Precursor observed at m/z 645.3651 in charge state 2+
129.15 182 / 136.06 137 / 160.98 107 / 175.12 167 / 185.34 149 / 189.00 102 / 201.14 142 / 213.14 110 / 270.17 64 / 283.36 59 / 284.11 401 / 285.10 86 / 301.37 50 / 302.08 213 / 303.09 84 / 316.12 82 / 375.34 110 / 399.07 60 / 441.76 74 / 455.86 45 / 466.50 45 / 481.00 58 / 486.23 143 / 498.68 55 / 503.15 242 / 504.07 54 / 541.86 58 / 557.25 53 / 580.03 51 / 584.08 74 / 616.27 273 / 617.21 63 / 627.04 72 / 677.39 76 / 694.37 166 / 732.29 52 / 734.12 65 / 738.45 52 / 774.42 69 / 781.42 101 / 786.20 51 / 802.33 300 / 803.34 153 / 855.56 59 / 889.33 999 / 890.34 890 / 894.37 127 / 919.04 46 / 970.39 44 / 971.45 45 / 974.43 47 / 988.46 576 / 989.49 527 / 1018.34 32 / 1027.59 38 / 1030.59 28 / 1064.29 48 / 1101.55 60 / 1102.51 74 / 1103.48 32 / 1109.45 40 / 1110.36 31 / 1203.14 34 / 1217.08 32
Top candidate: TSIVSWLQSIR
How sure: 0.99
Matched intensity: 49% | Cleavages seen: 8 of 10 | Protein's organism: Xenopus laevis | Neutral mass: 1288.716 Da
Peak annotations:
129.15 182 [unassigned] / 136.06 137 [unassigned] / 160.98 107 [a2] / 175.12 167 [y1] / 185.34 149 [unassigned] / 189.00 102 [b2] / 201.14 142 [unassigned] / 213.14 110 [unassigned] / 270.17 64 [y2-H2O] / 283.36 59 [unassigned] / 284.11 401 [b3-H2O] / 285.10 86 [unassigned] / 301.37 50 [unassigned] / 302.08 213 [b3] / 303.09 84 [unassigned] / 316.12 82 [unassigned] / 375.34 110 [y3] / 399.07 60 [unassigned] / 441.76 74 [unassigned] / 455.86 45 [unassigned] / 466.50 45 [unassigned] / 481.00 58 [unassigned] / 486.23 143 [y4-NH3] / 498.68 55 [unassigned] / 503.15 242 [y4] / 504.07 54 [y4 isotope] / 541.86 58 [unassigned] / 557.25 53 [unassigned] / 580.03 51 [unassigned] / 584.08 74 [unassigned] / 616.27 273 [y5] / 617.21 63 [y5 isotope] / 627.04 72 [unassigned] / 677.39 76 [unassigned] / 694.37 166 [unassigned] / 732.29 52 [unassigned] / 734.12 65 [unassigned] / 738.45 52 [unassigned] / 774.42 69 [unassigned] / 781.42 101 [unassigned] / 786.20 51 [unassigned] / 802.33 300 [y6] / 803.34 153 [y6 isotope] / 855.56 59 [unassigned] / 889.33 999 [y7] / 890.34 890 [unassigned] / 894.37 127 [unassigned] / 919.04 46 [unassigned] / 970.39 44 [y8-H2O] / 971.45 45 [y8-NH3] / 974.43 47 [a9] / 988.46 576 [y8] / 989.49 527 [unassigned] / 1018.34 32 [unassigned] / 1027.59 38 [unassigned] / 1030.59 28 [unassigned] / 1064.29 48 [unassigned] / 1101.55 60 [y9] / 1102.51 74 [unassigned] / 1103.48 32 [unassigned] / 1109.45 40 [unassigned] / 1110.36 31 [unassigned] / 1203.14 34 [unassigned] / 1217.08 32 [unassigned]

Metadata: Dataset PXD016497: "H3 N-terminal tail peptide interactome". The sample was obtained from Xenopus laevis. Conditions of this sample: material: egg extract; extract: biotinylated H3.3 N-terminal tail peptide pull-down, streptavidin beads. Protease for the digest: trypsin. Spectra from Orbitrap Fusion, fragmentation method HCD. Low-resolution MS/MS; allow 0.5 m/z on fragment masses.